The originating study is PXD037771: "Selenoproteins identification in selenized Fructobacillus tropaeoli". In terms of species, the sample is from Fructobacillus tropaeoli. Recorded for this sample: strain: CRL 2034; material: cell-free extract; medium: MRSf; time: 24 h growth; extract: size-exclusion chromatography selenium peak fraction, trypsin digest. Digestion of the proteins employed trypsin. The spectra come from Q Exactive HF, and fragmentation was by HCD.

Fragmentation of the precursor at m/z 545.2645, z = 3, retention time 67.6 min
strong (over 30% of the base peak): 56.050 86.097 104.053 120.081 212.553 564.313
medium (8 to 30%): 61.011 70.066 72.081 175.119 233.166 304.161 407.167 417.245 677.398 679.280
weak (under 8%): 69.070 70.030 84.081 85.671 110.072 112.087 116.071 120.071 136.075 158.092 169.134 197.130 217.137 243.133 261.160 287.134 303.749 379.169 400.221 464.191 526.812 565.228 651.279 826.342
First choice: [Gln->pyro-Glu]-QGTHGTNFMIFLER, probability 99%
Elemental formula: C73H108N20O21S
Precursor mass error: -0.1 ppm
Intensity explained: 72%
Bond coverage: 9 of 13
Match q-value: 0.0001
Protein: Small ribosomal subunit protein uS4 (rpsD, A0A3F3HEL2)
Organism: Fructobacillus tropaeoli
Order not fixed by the main ion series: Q1-H4, T6-N7
Matched peaks: [(86.10, "imm(L/I)"), (104.05, "imm(M)"), (110.07, "imm(H)"), (112.09, "imm(R-17)"), (120.08, "imm(F)"), (158.09, "y1-17"), (175.12, "y1"), (233.17, "int. IF-28"), (243.13, "int. LE"), (261.16, "int. IF"), (287.13, "y2-17"), (304.16, "y2"), (379.17, "a4"), (400.22, "y3-17"), (407.17, "b4"), (417.25, "y3"), (464.19, "b5"), (564.31, "y4"), (677.40, "y5"), (679.28, "b7"), (826.34, "b8")]